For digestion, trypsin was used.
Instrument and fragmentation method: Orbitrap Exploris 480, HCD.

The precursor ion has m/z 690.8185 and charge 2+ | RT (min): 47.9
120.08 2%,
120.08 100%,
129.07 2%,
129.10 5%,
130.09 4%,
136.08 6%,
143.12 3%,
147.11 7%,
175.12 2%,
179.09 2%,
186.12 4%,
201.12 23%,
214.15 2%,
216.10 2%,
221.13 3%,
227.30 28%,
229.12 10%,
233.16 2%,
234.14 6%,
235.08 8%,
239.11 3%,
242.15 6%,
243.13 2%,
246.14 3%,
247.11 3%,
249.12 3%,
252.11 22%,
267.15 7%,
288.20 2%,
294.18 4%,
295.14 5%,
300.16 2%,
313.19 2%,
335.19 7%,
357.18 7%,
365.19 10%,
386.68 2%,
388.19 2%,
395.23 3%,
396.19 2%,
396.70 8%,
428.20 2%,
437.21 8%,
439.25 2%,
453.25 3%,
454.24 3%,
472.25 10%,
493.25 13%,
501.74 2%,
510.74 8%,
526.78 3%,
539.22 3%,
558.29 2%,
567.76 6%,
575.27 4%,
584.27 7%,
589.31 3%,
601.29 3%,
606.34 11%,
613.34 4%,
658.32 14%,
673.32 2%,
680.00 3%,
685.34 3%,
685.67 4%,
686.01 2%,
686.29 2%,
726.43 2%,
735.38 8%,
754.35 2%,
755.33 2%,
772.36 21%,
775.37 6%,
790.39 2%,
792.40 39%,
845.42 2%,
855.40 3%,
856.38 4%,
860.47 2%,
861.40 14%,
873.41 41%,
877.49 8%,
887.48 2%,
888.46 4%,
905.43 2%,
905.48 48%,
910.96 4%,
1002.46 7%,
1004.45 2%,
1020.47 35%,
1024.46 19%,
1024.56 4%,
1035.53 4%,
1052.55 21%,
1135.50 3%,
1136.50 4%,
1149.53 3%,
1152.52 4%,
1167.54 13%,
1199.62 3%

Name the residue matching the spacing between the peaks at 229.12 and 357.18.
The residue mass of glutamine (Q) is 128.06, which matches the gap of 128.06.

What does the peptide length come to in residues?
11 amino acid residues.

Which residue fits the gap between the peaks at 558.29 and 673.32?
The separation is 115.03, consistent with aspartate (D) at residue mass 115.03.

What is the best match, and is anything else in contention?
DLQYSTDYTFK - firm

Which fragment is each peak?
- 120.08: imm. F
- 129.10: y1-18
- 130.09: y1-17
- 136.08: imm. Y
- 147.11: y1
- 201.12: a2
- 229.12: b2
- 294.18: y2
- 357.18: b3
- 395.23: y3
- 558.29: y4
- 567.76: y9-18(2+)
- 673.32: y5
- 861.40: y7
- 1024.46: y8
- 1135.50: y9-17
- 1136.50: y9-17 iso1
- 1152.52: y9
Looks chimeric with: NHLQLEGLFFTNGEHTSK [z=3] - y2 234.14, b2 252.11, y3 335.19, b3 365.19, y4 472.25, b4 493.25, y5 601.29, b5 606.34, y6 658.32, b6 735.38, y7 772.36, b7 792.40, y8 873.41, b8 905.48, y9 1020.47, b9 1052.55, y10 1167.54, b10 1199.62